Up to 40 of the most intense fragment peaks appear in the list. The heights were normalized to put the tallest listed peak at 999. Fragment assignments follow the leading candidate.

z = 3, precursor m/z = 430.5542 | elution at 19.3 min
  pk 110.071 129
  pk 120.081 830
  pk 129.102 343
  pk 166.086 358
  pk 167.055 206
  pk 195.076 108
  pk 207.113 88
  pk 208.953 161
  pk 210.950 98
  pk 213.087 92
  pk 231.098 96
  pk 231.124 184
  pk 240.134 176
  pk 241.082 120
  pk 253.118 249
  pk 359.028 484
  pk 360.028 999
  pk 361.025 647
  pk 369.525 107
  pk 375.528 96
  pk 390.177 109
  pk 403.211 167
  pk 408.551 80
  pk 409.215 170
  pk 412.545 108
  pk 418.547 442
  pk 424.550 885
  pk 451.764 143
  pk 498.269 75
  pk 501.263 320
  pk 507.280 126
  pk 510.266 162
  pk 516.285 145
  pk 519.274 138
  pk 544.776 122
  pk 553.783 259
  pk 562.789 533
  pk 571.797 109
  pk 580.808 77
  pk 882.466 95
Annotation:
m/z 166.086: y1
m/z 253.118: y2
m/z 390.177: y3
m/z 451.764: y7 2+
m/z 516.285: y8 2+
m/z 580.808: y9 2+
m/z 519.274: b8 2+
m/z 562.789: b9 2+
m/z 507.280: y8-H2O 2+
m/z 571.797: y9-H2O 2+
m/z 241.082: b2-H2O
m/z 882.466: b7-H2O
m/z 510.266: b8-H2O 2+
m/z 553.783: b9-H2O 2+
m/z 231.098: a2
m/z 424.550: precursor-H2O 3+
m/z 110.071: Imm-H
m/z 120.081: Imm-F
First choice: EEEKQKKHSF [very high]
Elemental formula: C56H88N16O19
Theoretical neutral mass: 1288.6412 Da
Error: -0.3 ppm
Intensity explained: 46%
Cleavages seen: 6 of 9
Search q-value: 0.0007
Taxon: Homo sapiens
Order not shown by the fragments: K4-K7

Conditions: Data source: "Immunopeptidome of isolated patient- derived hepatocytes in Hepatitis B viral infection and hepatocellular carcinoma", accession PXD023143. Taxon: Homo sapiens. Digestion: none; peptides measured without protease treatment. Peptides were fragmented with HCD and the spectra were recorded on Orbitrap Fusion Lumos.